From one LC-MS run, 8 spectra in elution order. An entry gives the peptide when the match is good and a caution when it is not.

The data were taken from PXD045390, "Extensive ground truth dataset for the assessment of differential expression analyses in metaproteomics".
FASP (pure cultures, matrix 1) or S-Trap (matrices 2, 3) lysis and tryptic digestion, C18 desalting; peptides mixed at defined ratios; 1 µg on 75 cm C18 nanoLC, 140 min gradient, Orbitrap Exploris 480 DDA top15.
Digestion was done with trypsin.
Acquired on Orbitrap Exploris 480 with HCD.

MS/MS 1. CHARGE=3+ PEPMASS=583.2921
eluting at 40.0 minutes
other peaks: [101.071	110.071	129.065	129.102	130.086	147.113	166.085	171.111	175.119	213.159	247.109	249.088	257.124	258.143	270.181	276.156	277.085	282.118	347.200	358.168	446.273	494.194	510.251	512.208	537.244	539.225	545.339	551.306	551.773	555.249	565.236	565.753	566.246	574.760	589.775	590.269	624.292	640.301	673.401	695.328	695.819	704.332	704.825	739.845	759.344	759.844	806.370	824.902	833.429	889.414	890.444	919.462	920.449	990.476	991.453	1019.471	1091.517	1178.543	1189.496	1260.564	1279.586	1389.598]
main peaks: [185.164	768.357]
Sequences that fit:
* VIGAQTSTTH(+57.02)ANYAEK, favoured, 75%
Measured neutral mass: 1746.854 Da
Assigned peaks:
imm Q	101.071
imm H	110.071
internal-GA	129.065
y1-H2O	129.102
y1-NH3	130.086
y1	147.113
internal-IG	171.111
a2	185.164
b2	213.159
internal-GAQ	257.124
y2-H2O	258.143
b3	270.181
y2	276.156
y4	510.251
y9-H2O(2+)	537.244
y10(2+)	589.775
y5	624.292
y11(2+)	640.301
y6	695.328
y12-NH3(2+)	695.819
y12(2+)	704.332
y13(2+)	739.845
y14-H2O(2+)	759.344
y14-NH3(2+)	759.844
y14(2+)	768.357
y15(2+)	824.902
y7	889.414
y8	990.476
y9	1091.517
y10	1178.543
y11	1279.586

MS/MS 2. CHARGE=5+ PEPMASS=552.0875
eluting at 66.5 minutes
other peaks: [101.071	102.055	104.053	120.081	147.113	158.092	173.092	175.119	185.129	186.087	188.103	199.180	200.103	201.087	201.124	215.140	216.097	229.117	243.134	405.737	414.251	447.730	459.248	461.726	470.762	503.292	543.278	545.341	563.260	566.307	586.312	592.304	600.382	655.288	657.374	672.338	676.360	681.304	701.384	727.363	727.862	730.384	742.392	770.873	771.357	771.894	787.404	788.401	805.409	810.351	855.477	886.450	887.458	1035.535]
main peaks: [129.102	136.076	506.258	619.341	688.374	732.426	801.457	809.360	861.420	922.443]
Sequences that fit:
* MKPESVIAQGTAPHTVGFVEAQDSKK selected as M+1, uncertain, 60%
Measured neutral mass: 2755.401 Da (M+1 peak)
Assigned peaks:
imm Q	101.071
imm E	102.055
imm M	104.053
imm F	120.081
y1-H2O	129.102
y1	147.113
y4-H2O	459.248
b6	672.338
y6	676.360
y14(2+)	771.894
y7-H2O	787.404
y7-H2O iso1	788.401
y7	805.409
y17(2+)	886.450
y8-NH3	887.458

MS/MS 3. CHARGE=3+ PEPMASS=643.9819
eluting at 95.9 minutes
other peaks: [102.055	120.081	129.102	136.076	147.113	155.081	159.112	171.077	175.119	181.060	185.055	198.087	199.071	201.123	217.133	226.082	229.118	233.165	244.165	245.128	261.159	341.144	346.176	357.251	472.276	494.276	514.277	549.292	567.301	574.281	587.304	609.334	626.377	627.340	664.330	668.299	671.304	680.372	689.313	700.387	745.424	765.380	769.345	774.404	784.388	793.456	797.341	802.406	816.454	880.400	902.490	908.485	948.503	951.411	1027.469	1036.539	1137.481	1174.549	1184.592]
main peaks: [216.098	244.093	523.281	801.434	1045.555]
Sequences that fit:
* ERVN(-17.03)GEEPGADIASFLSR, favoured, 65%
Measured neutral mass: 1928.924 Da
Assigned peaks:
a1	102.055
imm F	120.081
y1	175.119
y11(2+)	567.301
y5	609.334
b6	668.299
y6	680.372
b15-H2O(2+)	769.345
y7	793.456
b7	797.341
y8	908.485
b9	951.411
y10	1036.539
b11	1137.481

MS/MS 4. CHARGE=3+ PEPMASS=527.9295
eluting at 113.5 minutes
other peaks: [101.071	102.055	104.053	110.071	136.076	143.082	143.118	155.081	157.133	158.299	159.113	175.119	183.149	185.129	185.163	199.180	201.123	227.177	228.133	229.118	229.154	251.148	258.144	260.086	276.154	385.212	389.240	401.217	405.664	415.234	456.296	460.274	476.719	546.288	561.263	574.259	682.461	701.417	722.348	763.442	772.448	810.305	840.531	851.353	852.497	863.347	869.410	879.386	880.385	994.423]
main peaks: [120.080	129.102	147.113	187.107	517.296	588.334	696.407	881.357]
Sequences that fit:
* GDVQGSIEAIAGALEK, carrying an aluminium ion in place of three protons (+23.958 Da) at an undetermined site, probable, 90%
Measured neutral mass: 1580.767 Da
Assigned peaks:
imm Q	101.071
imm E	102.055
y1-H2O	129.102
y1	147.113
y2-H2O	258.144
y2	276.154
y3	389.240
y4	460.274
y5	517.296
y6	588.334
y7	701.417
y8	772.448
b8	810.305
b9-H2O	863.347
b9	881.357
b10	994.423

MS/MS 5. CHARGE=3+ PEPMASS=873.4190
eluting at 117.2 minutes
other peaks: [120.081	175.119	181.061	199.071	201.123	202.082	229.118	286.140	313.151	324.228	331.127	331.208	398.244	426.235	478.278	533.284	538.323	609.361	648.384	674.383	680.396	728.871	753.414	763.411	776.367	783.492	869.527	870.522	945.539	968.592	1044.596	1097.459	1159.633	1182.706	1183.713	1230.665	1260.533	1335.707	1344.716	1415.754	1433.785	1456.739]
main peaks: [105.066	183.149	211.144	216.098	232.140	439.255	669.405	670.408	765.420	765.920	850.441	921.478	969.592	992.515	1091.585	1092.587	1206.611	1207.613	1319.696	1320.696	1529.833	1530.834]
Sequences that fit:
* NSEAGMVM(+15.99)VNLPTAGVDFHVPFGGR, outside chance, 30%
* NSEAGM(+15.99)VMVNLPTAGVDFHVPFGGR, outside chance, 30%
Measured neutral mass: 2617.235 Da
Assigned peaks for the leading candidate:
imm F	120.081
y1	175.119
b2	202.082
y2	232.140
b3	331.127
y5	533.284
y14(2+)	728.871
y14	1456.739

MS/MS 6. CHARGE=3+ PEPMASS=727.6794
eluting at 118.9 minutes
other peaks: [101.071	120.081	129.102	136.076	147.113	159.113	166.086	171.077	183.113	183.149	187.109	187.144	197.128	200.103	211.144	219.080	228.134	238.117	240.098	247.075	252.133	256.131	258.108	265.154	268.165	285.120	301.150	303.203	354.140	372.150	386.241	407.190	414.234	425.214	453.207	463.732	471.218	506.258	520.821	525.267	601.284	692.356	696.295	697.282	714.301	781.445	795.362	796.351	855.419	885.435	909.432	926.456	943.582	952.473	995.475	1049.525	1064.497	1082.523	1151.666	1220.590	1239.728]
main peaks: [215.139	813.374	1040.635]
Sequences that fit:
* DMPIMC(+57.02)VIGNPPYSVASSNK selected as M+1, probable, 90%
Calculated mass: 2179.0112 Da
Source protein: site-specific DNA-methyltransferase (adenine-specific) (RL4665, Q1MA91)
Species: Rhizobium johnstonii
Measured neutral mass: 2180.016 Da (M+1 peak)
Residues whose order the peaks leave open: D1-M2, P3-I8, G9-N10, S14-V15, A16-N19
Assigned peaks:
y1-H2O	129.102
imm Y	136.076
y1	147.113
y3-NH3(2+)	166.086
a2	219.080
b2	247.075
y5	506.258
y10(2+)	525.267
y7	692.356
y8	855.419
y9	952.473
y10	1049.525
y12	1220.590

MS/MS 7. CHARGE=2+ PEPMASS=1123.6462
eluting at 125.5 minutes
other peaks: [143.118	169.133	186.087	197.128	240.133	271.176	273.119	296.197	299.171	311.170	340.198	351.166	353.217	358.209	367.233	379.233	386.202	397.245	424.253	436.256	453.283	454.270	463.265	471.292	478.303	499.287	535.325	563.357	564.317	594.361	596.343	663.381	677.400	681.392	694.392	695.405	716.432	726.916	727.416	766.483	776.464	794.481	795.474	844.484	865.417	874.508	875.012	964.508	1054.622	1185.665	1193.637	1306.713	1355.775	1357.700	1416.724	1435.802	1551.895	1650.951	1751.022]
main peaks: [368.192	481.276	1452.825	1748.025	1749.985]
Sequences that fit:
* AAGVSIPVVPGIMPIQNLTQLK, uncertain, 60%
* GAGISIPVVPGIMPIQNLTQLK, outside chance, 30%
Measured neutral mass: 2245.278 Da
Assigned peaks for the leading candidate:
internal-PV-CO	169.133
internal-PV	197.128
a4	271.176
internal-PVV	296.197
b4	299.171
internal-VVPG	353.217
a5	358.209
internal-VPGI	367.233
b5-H2O	368.192
b5	386.202
internal-VSIP	397.245
y4-H2O	471.292
b6-H2O	481.276
b6	499.287
internal-PVVPGI	563.357
b7	596.343
b8-H2O	677.400
b8	695.405
y6	716.432
y13(2+)	726.916
y13(2+) iso1	727.416
a9	766.483
y14(2+)	776.464
b9	794.481
y7	844.484
y16(2+)	874.508
y16(2+) iso1	875.012
y9	1054.622
y10	1185.665
y12	1355.775
y13-NH3	1435.802
y13	1452.825
y14	1551.895
y15	1650.951
y16	1748.025

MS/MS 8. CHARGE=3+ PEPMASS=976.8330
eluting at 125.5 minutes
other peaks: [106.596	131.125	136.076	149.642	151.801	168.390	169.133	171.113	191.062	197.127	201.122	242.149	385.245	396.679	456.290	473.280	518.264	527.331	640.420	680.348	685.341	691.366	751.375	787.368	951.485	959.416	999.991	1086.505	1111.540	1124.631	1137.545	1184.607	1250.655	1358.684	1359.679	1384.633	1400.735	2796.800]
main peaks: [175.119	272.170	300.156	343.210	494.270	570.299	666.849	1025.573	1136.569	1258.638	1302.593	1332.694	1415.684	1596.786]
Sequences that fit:
* IGEIPSGLYPGDYLVPVGQSLAADYGVR, carrying a sodium ion in place of a proton (+21.982 Da) at an undetermined site, uncertain, 40%
Measured neutral mass: 2927.477 Da
Assigned peaks:
imm Y	136.076
internal-VP-CO	169.133
b2	171.113
y1	175.119
internal-VP	197.127
internal-SL	201.122
b3	300.156
y4	494.270
internal-PSGLY	518.264
y13(2+)	666.849
y6	680.348
y7	751.375
y9	951.485
y19(2+)	999.991
y11	1136.569
y24(2+)	1258.638
y13	1332.694
b13	1384.633
b15	1596.786